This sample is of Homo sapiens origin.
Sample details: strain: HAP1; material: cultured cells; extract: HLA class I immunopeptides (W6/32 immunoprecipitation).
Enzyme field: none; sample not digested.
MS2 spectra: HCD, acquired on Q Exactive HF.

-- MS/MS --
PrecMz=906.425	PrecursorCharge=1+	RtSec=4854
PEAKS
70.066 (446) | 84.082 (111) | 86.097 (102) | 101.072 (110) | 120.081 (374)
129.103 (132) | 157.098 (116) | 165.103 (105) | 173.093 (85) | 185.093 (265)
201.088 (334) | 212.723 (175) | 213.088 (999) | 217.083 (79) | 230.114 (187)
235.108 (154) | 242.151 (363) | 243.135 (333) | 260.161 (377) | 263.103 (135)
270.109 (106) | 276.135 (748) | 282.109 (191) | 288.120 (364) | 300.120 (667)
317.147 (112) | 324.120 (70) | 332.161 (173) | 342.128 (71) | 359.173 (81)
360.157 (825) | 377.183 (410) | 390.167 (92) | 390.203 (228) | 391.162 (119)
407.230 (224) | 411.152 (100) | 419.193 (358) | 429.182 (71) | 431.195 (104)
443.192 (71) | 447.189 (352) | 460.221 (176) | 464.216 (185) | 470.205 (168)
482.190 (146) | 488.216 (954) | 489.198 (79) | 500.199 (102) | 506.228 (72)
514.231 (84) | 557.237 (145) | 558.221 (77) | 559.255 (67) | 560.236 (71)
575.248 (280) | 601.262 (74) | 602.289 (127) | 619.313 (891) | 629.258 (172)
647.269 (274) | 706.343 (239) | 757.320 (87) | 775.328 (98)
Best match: AESPDFQL
Reliability: almost certain, 98%
Mods: none | Elemental formula: C40H59N9O15 | Calculated monoisotopic mass: 905.4131 Da | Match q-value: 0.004 | From protein: Chromodomain-helicase-DNA-binding protein 7 (CHD7, Q9P2D1) | Position in protein: 1275-1282
Fragment matches: 260.161 y_2 | 407.230 y_3 | 619.313 y_5 | 706.343 y_6 | 201.088 b_2 | 288.120 b_3 | 500.199 b_5 | 647.269 b_6 | 775.328 b_7 | 242.151 y_2-18 | 602.289 y_5-17 | 482.190 b_5-18 | 629.258 b_6-18 | 757.320 b_7-18 | 173.093 a_2 | 282.109 int. SPD-18 | 300.120 int. SPD | 360.157 int. PDF | 391.162 int. DFQ | 447.189 int. SPDF | 488.216 int. PDFQ | 70.066 imm(P) | 86.097 imm(L/I) | 101.072 imm(Q) | 120.081 imm(F)